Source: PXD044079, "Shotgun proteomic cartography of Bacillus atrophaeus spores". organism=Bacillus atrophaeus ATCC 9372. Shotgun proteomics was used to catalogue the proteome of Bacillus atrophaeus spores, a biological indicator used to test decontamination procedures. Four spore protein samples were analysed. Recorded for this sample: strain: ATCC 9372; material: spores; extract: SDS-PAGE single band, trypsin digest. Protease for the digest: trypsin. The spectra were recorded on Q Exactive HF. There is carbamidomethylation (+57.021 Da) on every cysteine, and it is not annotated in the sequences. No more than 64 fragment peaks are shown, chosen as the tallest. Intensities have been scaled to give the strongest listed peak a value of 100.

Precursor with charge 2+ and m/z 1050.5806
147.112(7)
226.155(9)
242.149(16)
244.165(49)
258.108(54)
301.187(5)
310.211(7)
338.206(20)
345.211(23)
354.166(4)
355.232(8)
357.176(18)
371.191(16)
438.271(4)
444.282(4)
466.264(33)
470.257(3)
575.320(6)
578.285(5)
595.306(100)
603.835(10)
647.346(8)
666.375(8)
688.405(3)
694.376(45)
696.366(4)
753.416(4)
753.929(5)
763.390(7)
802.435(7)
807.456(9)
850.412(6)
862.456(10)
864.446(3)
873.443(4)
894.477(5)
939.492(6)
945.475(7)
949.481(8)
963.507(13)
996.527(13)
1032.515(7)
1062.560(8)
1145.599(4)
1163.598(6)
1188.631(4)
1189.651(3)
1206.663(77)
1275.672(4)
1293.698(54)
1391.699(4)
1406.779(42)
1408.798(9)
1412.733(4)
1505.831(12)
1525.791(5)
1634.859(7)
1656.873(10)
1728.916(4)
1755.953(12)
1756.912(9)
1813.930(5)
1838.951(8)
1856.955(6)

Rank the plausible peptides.
(-17.03)-QLIQEVLSPLGHNLMVTPK [0.99]

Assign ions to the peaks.
y1 = 147.11 | y2-H2O = 226.16 | int. IQ = 242.15 | y2 = 244.17 | int. QE = 258.11 | a3 = 310.21 | b3 = 338.21 | y3 = 345.21 | int. LIQ = 355.23 | int. QEV = 357.18 | int. IQE = 371.19 | a4 = 438.27 | y4 = 444.28 | b4 = 466.26 | int. IQEV = 470.26 | y5 = 575.32 | b5-NH3 = 578.29 | b5 = 595.31 | y11 2+ = 603.84 | y12 2+ = 647.35 | a6 = 666.38 | y6 = 688.41 | b6 = 694.38 | b7 = 807.46 | y9 = 996.53 | y11 = 1206.66 | y12-H2O = 1275.67 | y12 = 1293.70 | y13 = 1406.78 | b13 = 1412.73 | y14 = 1505.83 | b15 = 1656.87 | b16 = 1755.95

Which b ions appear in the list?
b3, b4, b5, b6, b7, b13, b15 and b16.